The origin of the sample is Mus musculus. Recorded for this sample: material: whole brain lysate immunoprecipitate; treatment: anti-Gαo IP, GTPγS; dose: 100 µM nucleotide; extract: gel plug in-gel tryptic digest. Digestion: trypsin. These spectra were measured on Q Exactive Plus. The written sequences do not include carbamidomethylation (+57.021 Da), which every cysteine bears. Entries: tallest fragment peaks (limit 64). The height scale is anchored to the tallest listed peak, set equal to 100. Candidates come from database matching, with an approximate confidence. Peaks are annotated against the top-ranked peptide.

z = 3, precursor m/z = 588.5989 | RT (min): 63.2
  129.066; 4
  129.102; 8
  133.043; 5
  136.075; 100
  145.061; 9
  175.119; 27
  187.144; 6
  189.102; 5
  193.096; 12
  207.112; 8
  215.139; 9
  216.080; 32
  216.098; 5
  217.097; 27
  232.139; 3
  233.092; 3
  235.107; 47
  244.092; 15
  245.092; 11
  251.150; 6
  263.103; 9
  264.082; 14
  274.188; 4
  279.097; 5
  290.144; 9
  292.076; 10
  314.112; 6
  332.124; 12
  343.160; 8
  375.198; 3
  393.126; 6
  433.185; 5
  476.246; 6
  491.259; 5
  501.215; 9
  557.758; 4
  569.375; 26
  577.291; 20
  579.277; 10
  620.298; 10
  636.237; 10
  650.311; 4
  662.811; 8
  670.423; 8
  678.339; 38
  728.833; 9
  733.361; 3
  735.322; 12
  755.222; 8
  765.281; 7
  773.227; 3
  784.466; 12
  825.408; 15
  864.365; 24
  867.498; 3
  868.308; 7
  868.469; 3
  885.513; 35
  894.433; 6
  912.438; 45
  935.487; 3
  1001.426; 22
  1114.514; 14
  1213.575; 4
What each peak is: y1 +R (175.119) | y4 +TTN (491.259) | y5 +E (620.298) | y6 +D (735.322) | y7 +E (864.365) | y8 +H (1001.426) | y8^2+ (501.215) | y9 +L (1114.514) | y9^2+ (557.758) | y10 +V (1213.575) | y12^2+ +DQ (728.833) | b2 +SG (145.061) | y11-NH3^2+ (662.811) | int. DQV (343.160) | imm. Y (136.075)
Best match: SGYDQVLHEDETTNR - secure, 99%
PTMs: none; Formula: C72H110N22O30; Calculated mass: 1762.7758 Da; Mass error: -0.5 ppm; Explained intensity: 32%; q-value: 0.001; Precursor neutral mass: 1762.775 Da; Peptide ends: one end was not made by the enzyme; Residues whose order the peaks leave open: S1-G2, D4-Q5, T12-N14